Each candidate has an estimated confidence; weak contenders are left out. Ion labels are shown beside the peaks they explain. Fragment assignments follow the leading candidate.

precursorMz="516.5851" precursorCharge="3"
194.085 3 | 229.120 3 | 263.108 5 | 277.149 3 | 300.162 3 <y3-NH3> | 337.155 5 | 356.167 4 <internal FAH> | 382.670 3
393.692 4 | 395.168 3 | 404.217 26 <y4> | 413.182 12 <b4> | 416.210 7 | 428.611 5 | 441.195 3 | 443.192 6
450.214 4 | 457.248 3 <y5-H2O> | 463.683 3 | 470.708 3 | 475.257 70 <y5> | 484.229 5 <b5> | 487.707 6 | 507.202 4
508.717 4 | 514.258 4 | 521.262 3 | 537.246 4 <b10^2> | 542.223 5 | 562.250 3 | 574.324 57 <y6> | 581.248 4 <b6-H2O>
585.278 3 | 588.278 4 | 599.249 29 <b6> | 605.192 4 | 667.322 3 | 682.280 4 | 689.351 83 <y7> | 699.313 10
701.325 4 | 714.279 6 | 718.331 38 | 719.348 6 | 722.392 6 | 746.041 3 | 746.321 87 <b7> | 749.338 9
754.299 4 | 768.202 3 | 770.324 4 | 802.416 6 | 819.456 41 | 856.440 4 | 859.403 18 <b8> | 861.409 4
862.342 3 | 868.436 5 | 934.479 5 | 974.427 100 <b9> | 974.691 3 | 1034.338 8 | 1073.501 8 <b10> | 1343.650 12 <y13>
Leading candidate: GFAHADFIDVASAAR (99%)
Precursor mass error: -12.5 ppm; Bond coverage: 9 of 14; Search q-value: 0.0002; Taxon: Periconia digitata; Order not fixed by the main ion series: G1-F2, A3-H4, S12-R15

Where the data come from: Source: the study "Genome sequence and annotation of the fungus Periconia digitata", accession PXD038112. The sample was taken from Periconia digitata. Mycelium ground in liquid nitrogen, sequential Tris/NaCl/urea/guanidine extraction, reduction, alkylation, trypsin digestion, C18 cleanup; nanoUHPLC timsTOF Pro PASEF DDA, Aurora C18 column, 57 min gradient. The sample: strain: Y3 (CNCM I-4278); material: mycelium. Proteolysis: trypsin. Analysis was carried out on timsTOF Pro.